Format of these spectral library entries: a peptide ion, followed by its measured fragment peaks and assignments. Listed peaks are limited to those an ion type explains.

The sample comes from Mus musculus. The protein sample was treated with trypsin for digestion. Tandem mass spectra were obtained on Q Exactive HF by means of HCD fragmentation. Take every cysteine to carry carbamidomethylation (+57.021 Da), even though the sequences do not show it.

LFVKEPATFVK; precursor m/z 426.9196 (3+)
120.0808/84.62 [imm(F)]
129.1022/100.00 [y1-18]
130.0864/14.75 [y1-17]
147.1123/21.50 [y1]
219.1487/28.17 [int(FV-28)]
221.1287/5.43 [int(TF-28)]
228.1701/15.55 [y2-18]
233.1643/46.58 [a2]
240.1339/8.82 [int(KE-18)]
246.1814/12.81 [y2]
247.1438/6.45 [int(FV)]
249.1233/7.57 [int(TF)]
258.1446/4.15 [int(KE)]
261.1588/16.77 [b2]
270.1456/5.80 [int(PAT)]
331.6970/7.21 [y6^2]
339.2039/4.16 [int(VKE-18)]
357.2117/14.66 [int(VKE)]
393.2494/8.31 [y3]
417.2131/7.69 [int(PATF)]
460.2643/12.09 [y8^2]
494.2964/15.41 [y4]
500.7944/4.02 [y9-18^2]
504.2805/11.32 [int(FVKE)]
509.8015/6.20 [y9^2]
516.2837/7.20 [int(PATFV)]
565.3336/7.83 [y5]
574.3304/3.35 [y10-18^2]
583.3343/10.49 [y10^2]
617.3636/6.55 [b5]
644.3755/7.15 [y6-18]
662.3860/58.45 [y6]
773.4177/20.72 [y7-18]
791.4255/27.47 [y7]
919.5217/18.69 [y8]
Match probability: 0.99